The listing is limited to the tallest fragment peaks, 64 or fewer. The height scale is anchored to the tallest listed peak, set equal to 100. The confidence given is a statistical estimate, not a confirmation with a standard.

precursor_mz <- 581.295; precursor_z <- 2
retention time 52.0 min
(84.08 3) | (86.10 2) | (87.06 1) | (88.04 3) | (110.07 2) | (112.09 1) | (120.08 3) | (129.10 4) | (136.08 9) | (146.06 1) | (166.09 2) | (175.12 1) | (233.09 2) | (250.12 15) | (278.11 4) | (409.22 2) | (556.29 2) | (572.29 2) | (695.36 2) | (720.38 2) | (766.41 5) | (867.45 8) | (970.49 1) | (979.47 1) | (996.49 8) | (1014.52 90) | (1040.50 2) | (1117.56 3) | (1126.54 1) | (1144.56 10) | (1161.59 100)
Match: NYTARFSRF
Confidence: 0.99
Alternative assignments: n/a
Modifications: none; Chemical formula: C53H76N16O14; Bond coverage: 4 of 8
Fragment annotation: 87.06 = a1 | 112.09 = imm(R-NH3) | 120.08 = imm(F) | 136.08 = imm(Y) | 166.09 = y1 | 250.12 = a2 | 278.11 = b2 | 409.22 = y3 | 556.29 = y4 | 572.29 = p-H2O 2+ | 695.36 = y5-NH3 | 766.41 = y6-NH3 | 867.45 = y7-NH3 | 979.47 = b8-NH3 | 996.49 = b8 | 1161.59 = p

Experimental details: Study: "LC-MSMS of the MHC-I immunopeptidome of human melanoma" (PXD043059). Material from Homo sapiens was analysed. Experimental condition: extract: MHC class I immunoprecipitated peptides. No protease step here; the peptides were measured undigested. Acquisition was done on orbitrap.